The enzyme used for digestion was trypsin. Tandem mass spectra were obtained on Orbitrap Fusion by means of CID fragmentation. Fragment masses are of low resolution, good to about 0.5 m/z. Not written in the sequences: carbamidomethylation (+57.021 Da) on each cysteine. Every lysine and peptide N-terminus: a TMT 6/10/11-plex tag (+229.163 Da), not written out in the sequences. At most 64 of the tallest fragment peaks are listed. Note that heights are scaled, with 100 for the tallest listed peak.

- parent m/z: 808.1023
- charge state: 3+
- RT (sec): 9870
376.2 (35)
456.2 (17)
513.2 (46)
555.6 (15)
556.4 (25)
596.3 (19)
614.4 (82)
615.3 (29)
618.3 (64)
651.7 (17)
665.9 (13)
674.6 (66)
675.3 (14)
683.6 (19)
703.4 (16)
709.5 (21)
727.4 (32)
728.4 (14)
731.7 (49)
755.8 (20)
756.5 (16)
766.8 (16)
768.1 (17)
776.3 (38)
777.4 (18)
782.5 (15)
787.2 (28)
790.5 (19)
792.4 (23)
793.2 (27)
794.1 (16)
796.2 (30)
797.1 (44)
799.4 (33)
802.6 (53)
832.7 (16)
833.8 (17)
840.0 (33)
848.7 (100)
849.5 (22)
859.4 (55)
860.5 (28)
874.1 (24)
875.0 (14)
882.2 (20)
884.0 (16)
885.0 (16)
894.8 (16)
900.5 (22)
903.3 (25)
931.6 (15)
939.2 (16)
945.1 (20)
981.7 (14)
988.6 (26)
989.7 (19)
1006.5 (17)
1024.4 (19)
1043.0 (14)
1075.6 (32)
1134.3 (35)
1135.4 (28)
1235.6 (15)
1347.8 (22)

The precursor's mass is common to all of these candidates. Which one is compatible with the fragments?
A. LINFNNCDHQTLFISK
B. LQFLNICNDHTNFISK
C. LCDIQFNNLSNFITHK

It is C, LCDIQFNNLSNFITHK.

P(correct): 0.99
Ion assignments: [(848.7, "b12^2+"), (614.4, "y3"), (674.6, "b9^2+"), (618.3, "b3"), (859.4, "b5"), (513.2, "y2"), (376.2, "y1"), (727.4, "y4"), (1075.6, "y7"), (615.3, "y3 13C"), (860.5, "b5 13C"), (988.6, "y6"), (903.3, "y13^2+"), (1347.8, "b9"), (989.7, "y6 13C"), (1024.4, "b15^2+"), (1006.5, "b6"), (651.7, "y9^2+"), (782.5, "y11^2+"), (728.4, "y4 13C")]